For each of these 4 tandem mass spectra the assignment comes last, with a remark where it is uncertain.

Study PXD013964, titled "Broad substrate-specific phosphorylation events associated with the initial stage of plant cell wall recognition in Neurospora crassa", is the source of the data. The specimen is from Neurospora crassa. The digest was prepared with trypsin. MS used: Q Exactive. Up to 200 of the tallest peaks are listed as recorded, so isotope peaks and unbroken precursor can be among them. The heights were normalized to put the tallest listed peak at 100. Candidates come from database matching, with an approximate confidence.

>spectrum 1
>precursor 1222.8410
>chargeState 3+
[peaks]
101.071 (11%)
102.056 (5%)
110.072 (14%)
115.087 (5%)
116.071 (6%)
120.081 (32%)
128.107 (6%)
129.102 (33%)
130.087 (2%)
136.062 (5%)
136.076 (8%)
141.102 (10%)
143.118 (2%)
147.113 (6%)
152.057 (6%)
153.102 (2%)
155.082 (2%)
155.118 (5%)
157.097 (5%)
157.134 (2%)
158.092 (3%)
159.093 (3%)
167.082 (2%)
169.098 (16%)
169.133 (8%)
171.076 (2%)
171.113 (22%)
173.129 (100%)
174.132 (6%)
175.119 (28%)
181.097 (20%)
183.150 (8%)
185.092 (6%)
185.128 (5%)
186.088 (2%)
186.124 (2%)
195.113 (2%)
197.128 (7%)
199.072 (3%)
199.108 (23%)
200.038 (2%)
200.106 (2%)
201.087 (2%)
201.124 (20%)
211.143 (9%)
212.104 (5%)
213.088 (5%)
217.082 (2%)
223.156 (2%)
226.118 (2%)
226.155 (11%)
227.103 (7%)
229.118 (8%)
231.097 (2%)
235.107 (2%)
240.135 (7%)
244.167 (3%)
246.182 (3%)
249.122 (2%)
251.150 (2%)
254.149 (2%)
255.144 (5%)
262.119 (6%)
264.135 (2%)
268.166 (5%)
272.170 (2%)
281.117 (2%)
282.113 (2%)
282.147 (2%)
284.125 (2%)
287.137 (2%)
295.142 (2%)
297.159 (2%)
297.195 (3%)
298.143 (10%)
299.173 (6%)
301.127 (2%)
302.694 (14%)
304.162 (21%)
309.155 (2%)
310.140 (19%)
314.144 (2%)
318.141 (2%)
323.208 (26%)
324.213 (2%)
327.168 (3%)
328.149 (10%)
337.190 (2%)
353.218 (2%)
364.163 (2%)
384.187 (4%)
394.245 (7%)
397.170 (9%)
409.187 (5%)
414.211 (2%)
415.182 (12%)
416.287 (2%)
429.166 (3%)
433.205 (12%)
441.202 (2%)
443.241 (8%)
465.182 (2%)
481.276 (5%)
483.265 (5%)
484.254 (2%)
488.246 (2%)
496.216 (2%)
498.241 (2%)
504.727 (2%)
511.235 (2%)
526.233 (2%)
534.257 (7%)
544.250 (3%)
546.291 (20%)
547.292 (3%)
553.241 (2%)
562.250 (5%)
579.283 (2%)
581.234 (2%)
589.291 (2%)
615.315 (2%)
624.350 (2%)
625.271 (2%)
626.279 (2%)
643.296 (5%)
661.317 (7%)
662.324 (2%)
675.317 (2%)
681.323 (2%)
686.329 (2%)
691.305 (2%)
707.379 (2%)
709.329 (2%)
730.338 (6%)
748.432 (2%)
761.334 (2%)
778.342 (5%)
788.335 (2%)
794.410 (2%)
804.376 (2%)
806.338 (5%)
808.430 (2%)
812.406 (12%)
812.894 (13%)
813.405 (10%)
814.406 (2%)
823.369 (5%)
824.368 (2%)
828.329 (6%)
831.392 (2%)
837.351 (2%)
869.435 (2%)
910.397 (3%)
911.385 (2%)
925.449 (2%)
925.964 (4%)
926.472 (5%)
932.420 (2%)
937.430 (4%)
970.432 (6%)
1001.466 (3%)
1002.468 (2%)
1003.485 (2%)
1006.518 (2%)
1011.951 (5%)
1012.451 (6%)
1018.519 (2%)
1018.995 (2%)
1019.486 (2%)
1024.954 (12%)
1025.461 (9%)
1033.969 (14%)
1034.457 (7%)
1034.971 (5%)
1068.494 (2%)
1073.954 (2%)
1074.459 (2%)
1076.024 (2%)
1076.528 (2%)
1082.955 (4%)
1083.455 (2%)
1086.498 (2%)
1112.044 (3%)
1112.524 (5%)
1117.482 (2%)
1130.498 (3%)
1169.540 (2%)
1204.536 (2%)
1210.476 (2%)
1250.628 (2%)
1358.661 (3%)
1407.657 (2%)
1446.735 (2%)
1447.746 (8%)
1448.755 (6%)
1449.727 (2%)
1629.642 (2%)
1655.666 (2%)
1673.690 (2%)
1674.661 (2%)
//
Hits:
1. TVPTESFFNFFSPPKAPTDDDES[+79.9663]TTS[+79.9663]DIEER	very low, 35%
2. TVPTESFFNFFSPPKAPT[+79.9663]DDDESTTS[+79.9663]DIEER	very low, 10%
3. TVPTESFFNFFSPPKAPTDDDEST[+79.9663]TS[+79.9663]DIEER	very low, 10%
4. TVPTES[+79.9663]FFNFFSPPKAPTDDDESTTS[+79.9663]DIEER	very low, 5%
Observed mass: 3665.501 Da
Peak annotations under the best match:
mz,ion
102.056,imm. E
120.081,imm. F
158.092,y1-NH3
173.129,a2
174.132,a2 M+1
175.119,y1
201.124,b2
264.135,SPP-H2O internal
282.147,SPP internal
287.137,y2-NH3
297.195,PKA internal
304.162,y2
310.140,PTE-H2O internal
323.208,PPK internal
324.213,PPK internal M+1
328.149,PTE internal
394.245,PPKA internal
409.187,FFN internal
415.182,PTES internal
429.166,PTDD internal
433.205,y3
465.182,y7^2+
546.291,y4
547.292,y4 M+1
562.250,PTESF internal
661.317,y5
662.324,y5 M+1
730.338,y6-H3PO4
831.392,y7-H3PO4
1082.955,y19-H3PO4^2+
1083.455,y19-H3PO4^2+ M+1

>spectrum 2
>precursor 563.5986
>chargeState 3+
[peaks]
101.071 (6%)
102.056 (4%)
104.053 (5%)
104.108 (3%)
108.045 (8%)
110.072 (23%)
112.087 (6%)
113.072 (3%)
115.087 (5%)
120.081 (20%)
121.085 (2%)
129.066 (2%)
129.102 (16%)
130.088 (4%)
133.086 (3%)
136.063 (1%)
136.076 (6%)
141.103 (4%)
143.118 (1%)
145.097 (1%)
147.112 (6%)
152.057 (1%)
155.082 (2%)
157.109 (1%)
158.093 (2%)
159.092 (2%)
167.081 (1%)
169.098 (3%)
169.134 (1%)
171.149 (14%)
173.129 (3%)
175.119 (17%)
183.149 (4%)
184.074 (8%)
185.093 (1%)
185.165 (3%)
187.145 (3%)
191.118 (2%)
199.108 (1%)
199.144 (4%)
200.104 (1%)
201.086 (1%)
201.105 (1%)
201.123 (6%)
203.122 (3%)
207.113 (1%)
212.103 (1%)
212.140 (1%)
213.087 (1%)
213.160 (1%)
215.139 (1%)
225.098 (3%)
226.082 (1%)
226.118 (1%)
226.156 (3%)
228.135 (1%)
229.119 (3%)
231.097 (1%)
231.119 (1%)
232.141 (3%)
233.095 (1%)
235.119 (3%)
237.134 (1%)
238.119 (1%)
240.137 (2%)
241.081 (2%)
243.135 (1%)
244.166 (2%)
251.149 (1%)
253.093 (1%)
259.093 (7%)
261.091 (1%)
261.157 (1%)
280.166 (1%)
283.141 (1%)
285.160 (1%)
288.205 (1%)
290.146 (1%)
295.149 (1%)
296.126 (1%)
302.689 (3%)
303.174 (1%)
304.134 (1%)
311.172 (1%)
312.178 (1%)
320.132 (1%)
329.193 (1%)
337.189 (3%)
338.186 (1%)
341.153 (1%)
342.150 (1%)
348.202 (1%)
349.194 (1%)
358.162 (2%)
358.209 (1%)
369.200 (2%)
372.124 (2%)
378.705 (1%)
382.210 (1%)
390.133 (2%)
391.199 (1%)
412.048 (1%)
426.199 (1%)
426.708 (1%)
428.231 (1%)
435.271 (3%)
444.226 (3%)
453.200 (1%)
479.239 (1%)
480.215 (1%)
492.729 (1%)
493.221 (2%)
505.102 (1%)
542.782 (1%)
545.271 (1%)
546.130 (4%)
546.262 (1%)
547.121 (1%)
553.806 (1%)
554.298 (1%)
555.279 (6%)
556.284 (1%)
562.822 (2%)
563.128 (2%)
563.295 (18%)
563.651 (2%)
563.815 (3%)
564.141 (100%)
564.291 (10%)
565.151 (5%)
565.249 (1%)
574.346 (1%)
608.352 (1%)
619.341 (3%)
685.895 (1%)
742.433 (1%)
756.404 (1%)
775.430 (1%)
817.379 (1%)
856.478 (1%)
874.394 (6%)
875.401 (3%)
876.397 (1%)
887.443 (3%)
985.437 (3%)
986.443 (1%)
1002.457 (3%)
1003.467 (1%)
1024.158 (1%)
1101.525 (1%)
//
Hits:
1. VVEEMVQGFDWHGR	high, 99%
Formula: C75H109N21O22S
Mass error: -2.2 ppm
Observed mass: 1687.774 Da
Peak annotations:
mz,ion
101.071,imm. Q
102.056,imm. E
104.053,imm. M
110.072,imm. H
112.087,imm. R-NH3
120.081,imm. F
121.085,imm. F M+1
157.109,y1-H2O
158.093,y1-NH3
159.092,imm. W
171.149,a2
175.119,y1
199.144,b2
232.141,y2
358.162,VEE internal
369.200,y3
372.124,EEM-H2O internal
390.133,EEM internal
492.729,y8-H2O^2+
493.221,y8-NH3^2+
555.279,y4
556.284,y4 M+1
817.379,y6
874.394,y7
875.401,y7 M+1
876.397,y7 M+2
985.437,y8-NH3
986.443,y8-NH3 M+1
1002.457,y8
1003.467,y8 M+1
1101.525,y9

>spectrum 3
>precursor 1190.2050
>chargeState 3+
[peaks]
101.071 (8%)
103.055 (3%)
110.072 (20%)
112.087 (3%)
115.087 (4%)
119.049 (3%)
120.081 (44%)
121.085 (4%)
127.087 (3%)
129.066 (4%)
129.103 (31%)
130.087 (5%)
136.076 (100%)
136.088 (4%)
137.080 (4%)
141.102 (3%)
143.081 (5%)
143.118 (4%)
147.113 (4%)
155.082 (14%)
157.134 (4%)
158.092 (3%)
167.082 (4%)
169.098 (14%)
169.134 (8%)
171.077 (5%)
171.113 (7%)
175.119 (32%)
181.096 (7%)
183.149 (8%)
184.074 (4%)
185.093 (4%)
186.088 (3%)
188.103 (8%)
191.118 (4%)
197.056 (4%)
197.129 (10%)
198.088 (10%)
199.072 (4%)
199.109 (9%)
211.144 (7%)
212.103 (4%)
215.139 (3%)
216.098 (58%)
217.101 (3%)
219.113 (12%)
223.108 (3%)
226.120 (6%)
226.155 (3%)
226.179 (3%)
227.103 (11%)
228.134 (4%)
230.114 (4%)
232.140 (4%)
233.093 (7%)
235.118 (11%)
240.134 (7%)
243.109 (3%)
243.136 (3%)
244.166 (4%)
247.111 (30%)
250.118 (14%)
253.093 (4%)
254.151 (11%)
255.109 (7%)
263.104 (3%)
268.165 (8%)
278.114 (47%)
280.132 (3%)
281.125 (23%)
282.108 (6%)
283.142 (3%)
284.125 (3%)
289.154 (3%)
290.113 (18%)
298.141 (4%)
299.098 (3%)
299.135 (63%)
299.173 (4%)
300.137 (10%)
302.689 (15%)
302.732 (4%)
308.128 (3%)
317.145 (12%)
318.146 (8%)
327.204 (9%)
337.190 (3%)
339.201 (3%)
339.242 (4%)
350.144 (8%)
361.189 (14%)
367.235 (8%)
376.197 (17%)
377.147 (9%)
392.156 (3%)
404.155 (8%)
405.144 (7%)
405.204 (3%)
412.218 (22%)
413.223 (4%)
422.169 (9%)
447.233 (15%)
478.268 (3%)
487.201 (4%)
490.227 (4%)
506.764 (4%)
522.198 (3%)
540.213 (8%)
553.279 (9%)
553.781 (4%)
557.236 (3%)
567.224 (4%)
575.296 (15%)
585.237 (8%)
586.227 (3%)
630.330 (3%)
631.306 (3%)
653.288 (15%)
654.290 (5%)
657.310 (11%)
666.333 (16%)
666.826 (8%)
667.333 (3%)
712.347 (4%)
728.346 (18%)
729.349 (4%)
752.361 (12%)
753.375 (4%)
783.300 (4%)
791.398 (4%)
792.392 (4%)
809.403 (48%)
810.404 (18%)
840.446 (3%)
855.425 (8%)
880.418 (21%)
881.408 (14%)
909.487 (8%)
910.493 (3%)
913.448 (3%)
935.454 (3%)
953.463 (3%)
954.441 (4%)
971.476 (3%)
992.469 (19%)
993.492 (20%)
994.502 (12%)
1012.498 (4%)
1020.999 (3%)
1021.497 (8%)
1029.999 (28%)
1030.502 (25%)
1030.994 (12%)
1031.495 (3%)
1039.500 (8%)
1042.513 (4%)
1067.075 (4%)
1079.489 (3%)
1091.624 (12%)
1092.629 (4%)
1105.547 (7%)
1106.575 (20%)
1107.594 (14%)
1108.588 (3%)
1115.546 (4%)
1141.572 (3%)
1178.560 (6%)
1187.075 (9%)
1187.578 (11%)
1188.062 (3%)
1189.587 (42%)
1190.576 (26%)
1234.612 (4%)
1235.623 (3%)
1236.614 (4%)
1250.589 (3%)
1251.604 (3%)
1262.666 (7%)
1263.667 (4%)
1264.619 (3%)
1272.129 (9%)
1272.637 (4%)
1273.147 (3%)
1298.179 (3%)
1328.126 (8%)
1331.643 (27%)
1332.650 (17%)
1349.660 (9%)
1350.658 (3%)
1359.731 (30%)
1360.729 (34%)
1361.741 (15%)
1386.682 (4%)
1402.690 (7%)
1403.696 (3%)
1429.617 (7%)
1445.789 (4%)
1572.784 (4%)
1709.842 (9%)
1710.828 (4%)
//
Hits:
1. GSYNYNTQAVNSLPHDHGLAPEIGGS[+79.9663]PHQAGSGR	high, 99%
Formula: C148H223N48O54P
Mass error: +0.4 ppm
Observed mass: 3567.593 Da
Peak annotations:
mz,ion
101.071,imm. Q
110.072,imm. H
112.087,imm. R-NH3
136.076,imm. Y
137.080,imm. Y M+1
158.092,y1-NH3
175.119,y1
198.088,AGS-H2O internal
216.098,AGS internal
217.101,AGS internal M+1
228.134,IGG internal
232.140,y2
280.132,a3
290.113,b3-H2O
298.141,APE internal
299.173,QAV internal
308.128,b3
376.197,y4
392.156,NYN internal
404.155,b4-H2O
405.144,b4-NH3
405.204,y8^2+
412.218,NSLP internal
413.223,NSLP internal M+1
422.169,b4
447.233,y5
553.279,y12-H3PO4^2+
553.781,y12-H3PO4^2+ M+1
557.236,a5
567.224,b5-H2O
575.296,y6
585.237,b5
657.310,PHDHGL internal
666.333,y14-H3PO4^2+
712.347,y7
783.300,b7-NH3
791.398,y8-H2O
809.403,y8
810.404,y8 M+1
855.425,y18-H3PO4^2+
881.408,b16^2+
935.454,y10-H3PO4
992.469,y11-H3PO4
1029.999,y21-H3PO4^2+
1030.502,y21-H3PO4^2+ M+1
1105.547,y12-H3PO4
1187.075,y24-H3PO4^2+
1187.578,y24-H3PO4^2+ M+1
1234.612,y13-H3PO4
1235.623,y13-H3PO4 M+1
1236.614,y25-H3PO4^2+
1272.129,y26-H3PO4^2+
1272.637,y26-H3PO4^2+ M+1
1273.147,y26-H3PO4^2+ M+2
1331.643,y14-H3PO4
1332.650,y14-H3PO4 M+1
1386.682,y28-H3PO4^2+
1402.690,y15-H3PO4
1403.696,y15-H3PO4 M+1
1429.617,y14
1572.784,y17-H3PO4
1709.842,y18-H3PO4

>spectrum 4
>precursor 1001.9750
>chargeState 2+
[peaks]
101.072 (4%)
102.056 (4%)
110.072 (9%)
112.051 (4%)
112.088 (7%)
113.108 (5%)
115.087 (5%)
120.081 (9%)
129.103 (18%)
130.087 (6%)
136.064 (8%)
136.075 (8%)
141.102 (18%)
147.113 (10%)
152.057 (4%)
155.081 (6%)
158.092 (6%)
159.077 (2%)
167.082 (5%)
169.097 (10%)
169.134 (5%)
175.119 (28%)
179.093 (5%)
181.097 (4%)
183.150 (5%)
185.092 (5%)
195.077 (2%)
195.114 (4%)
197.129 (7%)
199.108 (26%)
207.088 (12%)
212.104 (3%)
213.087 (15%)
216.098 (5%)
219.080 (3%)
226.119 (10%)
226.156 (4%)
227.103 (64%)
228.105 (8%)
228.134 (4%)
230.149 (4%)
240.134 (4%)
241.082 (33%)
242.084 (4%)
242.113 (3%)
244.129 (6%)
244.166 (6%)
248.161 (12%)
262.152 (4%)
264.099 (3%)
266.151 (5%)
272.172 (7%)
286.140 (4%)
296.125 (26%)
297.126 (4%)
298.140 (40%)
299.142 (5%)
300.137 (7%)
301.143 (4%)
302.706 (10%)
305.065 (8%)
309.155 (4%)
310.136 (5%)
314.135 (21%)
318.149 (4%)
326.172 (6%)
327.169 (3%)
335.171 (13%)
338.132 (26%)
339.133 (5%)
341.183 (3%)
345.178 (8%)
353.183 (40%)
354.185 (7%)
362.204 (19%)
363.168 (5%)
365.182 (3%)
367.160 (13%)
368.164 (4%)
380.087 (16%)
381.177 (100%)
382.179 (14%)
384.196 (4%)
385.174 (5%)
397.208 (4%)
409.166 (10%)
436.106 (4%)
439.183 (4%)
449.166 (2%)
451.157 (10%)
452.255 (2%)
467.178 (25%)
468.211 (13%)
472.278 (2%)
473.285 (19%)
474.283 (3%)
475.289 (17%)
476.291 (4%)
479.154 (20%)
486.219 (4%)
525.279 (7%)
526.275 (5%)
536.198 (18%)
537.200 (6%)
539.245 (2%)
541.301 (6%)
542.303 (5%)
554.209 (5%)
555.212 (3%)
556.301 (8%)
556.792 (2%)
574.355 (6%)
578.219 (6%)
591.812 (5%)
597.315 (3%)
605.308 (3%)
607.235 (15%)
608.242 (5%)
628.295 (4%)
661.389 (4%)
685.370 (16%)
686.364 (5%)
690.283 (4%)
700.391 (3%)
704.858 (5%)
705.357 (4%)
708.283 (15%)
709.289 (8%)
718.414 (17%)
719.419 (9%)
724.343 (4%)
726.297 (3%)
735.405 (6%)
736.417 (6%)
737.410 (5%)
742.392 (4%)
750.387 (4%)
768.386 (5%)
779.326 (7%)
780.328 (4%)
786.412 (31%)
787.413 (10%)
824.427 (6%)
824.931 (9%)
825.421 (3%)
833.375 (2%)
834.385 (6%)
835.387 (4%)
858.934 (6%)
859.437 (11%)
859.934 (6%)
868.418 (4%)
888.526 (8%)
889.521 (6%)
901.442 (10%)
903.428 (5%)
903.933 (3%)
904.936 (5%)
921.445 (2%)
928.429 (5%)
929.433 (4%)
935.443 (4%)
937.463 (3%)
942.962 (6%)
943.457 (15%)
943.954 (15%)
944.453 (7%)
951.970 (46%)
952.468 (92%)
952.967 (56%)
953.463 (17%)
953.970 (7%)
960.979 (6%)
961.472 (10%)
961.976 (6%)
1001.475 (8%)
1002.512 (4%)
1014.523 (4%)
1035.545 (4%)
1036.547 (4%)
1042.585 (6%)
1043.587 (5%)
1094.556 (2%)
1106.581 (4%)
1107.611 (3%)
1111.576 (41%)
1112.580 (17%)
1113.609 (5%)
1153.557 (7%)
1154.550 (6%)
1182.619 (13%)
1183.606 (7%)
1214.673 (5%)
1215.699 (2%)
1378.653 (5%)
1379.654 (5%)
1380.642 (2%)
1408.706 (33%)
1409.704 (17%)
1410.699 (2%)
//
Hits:
1. QTS[+79.9663]VVPEAPLDTPDNALR	fairly high, 85%
Formula: C82H136N23O33P
Mass error: -2.7 ppm
Observed mass: 2001.935 Da
Peak annotations:
mz,ion
101.072,a1
102.056,imm. E
112.088,imm. R-NH3
158.092,y1-NH3
175.119,y1
212.104,b2-H2O
213.087,b2-NH3
380.087,b3-NH3
473.285,y4
479.154,b4-NH3
556.301,y10^2+
578.219,b5-NH3
591.812,y11^2+
685.370,y6
704.858,y13^2+
705.357,y13^2+ M+1
786.412,y7
787.413,y7 M+1
901.442,y8
1014.523,y9
1094.556,y10-NH3
1111.576,y10
1112.580,y10 M+1
1182.619,y11
1408.706,y13
1409.704,y13 M+1
1410.699,y13 M+2